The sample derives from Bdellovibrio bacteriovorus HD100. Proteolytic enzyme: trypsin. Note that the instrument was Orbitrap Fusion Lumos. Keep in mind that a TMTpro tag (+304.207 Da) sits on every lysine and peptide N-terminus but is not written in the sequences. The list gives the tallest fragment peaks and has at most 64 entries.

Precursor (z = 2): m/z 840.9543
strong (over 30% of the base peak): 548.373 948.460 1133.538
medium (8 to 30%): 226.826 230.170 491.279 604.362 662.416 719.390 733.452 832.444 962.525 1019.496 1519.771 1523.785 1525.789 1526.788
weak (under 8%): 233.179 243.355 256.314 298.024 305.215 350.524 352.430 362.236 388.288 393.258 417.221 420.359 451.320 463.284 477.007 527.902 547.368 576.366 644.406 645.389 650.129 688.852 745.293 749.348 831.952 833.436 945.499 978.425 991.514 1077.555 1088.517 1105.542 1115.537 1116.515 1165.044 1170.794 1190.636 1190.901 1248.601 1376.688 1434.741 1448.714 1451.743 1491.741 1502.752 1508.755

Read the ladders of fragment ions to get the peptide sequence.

The precursor, m/z 840.9543 with charge state 2+, has neutral mass 1679.894 Da.

We read the y series from the C-terminus, starting from water plus a proton (19.018):
y1 451.320: +432.302 = K(+304.21)
y2 548.373: +97.053 = P
y3 662.416: +114.043 = N
y4 733.452: +71.036 = A
y6 962.525: +229.073 = possibly D + N (order not shown)
y7 1077.555: +115.030 = D
y8 1190.636: +113.081 = L/I
Step from the final y ion to the whole peptide (MH+): 490.27 = possibly A + D, or E + G, after taking off the terminal +304.21 (order not shown)

In the b series, reading runs from the N-terminus and begins at a proton (1.007):
b1 362.236: +361.229 = G with the terminal +304.21
b2 491.279: +129.043 = E
b3 604.362: +113.083 = L/I
b4 719.390: +115.028 = D
b5 833.436: +114.046 = N
b6 948.460: +115.024 = D
b7 1019.496: +71.036 = A
b8 1133.538: +114.042 = N
From the end of the b ladder to the whole peptide (MH+, less water): 529.35 = possibly K(+304.21) + P (order not shown)

The match is the peptide GEIDNDANPK. Its calculated mass is 1679.898 Da. Caveat: nothing in these steps tells L from I.

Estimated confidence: 99%
Annotation: 305.215 = cleaved tag; 362.236 = b1; 451.320 = y1; 463.284 = a2; 491.279 = b2; 548.373 = y2; 576.366 = a3; 604.362 = b3; 644.406 = y3-H2O; 645.389 = y3-NH3; 662.416 = y3; 719.390 = b4; 733.452 = y4; 831.952 = prec-H2O^2+; 832.444 = prec-NH3^2+; 833.436 = b5; 945.499 = y6-NH3; 948.460 = b6; 962.525 = y6; 1019.496 = b7; 1077.555 = y7; 1105.542 = a8; 1115.537 = b8-H2O; 1116.515 = b8-NH3; 1133.538 = b8; 1190.636 = y8